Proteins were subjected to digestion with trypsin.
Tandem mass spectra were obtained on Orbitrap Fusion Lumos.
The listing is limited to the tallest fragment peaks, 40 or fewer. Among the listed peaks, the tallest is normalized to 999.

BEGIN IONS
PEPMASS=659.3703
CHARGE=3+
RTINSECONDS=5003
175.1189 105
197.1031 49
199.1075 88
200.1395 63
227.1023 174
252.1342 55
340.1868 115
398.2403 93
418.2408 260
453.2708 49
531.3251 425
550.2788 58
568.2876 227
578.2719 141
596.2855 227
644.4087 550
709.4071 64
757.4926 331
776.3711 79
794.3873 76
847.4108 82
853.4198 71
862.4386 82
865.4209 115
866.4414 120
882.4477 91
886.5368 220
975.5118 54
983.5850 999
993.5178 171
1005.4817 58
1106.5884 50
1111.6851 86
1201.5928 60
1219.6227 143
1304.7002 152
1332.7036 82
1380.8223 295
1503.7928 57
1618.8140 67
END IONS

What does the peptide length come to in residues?
It contains 18 residues.

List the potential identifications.
[Gln->pyro-Glu]-QFLSHPTAKPEILIATAR
Certainty: confident, 99%

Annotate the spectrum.
175.1189  y1
199.1075  PT internal
200.1395  AK internal
227.1023  PE internal
340.1868  PEI internal
398.2403  PTAK internal
418.2408  y4
453.2708  PEIL internal
531.3251  y5
568.2876  a5
578.2719  b5-H2O
596.2855  b5
644.4087  y6
757.4926  y7
776.3711  b7-H2O
794.3873  b7
847.4108  b8-H2O
865.4209  b8
886.5368  y8
975.5118  b9-H2O
983.5850  y9
993.5178  b9
1111.6851  y10
1201.5928  b11-H2O
1219.6227  b11
1304.7002  a12
1332.7036  b12
1380.8223  y13

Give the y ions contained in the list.
y1, y4, y5, y6, y7, y8, y9, y10 and y13.